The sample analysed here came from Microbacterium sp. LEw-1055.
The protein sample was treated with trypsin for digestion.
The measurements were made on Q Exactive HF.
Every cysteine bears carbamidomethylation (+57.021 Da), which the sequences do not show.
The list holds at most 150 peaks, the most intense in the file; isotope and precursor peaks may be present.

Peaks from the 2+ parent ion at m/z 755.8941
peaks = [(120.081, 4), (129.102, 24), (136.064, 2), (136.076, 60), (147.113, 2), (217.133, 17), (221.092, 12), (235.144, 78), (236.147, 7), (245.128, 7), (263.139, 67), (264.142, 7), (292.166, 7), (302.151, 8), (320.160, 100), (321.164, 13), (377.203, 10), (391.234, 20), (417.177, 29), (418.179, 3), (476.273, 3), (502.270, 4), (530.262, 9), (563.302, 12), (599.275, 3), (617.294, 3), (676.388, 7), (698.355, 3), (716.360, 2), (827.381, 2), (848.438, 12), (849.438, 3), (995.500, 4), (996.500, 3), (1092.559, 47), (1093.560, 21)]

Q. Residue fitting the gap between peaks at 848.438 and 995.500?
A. They sit 147.062 apart, and that matches phenylalanine (F) (residue mass 147.068).

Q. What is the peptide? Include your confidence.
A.
#1 VYGVPFGDISVTEK, probability 99%

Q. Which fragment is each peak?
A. F immonium = 120.081, y1-H2O = 129.102, Y immonium = 136.076, y1 = 147.113, internal YG = 221.092, a2 = 235.144, a2 iso1 = 236.147, b2-H2O = 245.128, b2 = 263.139, b2 iso1 = 264.142, a3 = 292.166, b3-H2O = 302.151, b3 = 320.160, b3 iso1 = 321.164, y3 = 377.203, internal PFGD = 417.177, internal PFGD iso1 = 418.179, y4 = 476.273, internal PFGDI = 530.262, y5 = 563.302, internal PFGDIS = 617.294, y6 = 676.388, y8 = 848.438, y8 iso1 = 849.438, y9 = 995.500, y9 iso1 = 996.500, y10 = 1092.559, y10 iso1 = 1093.560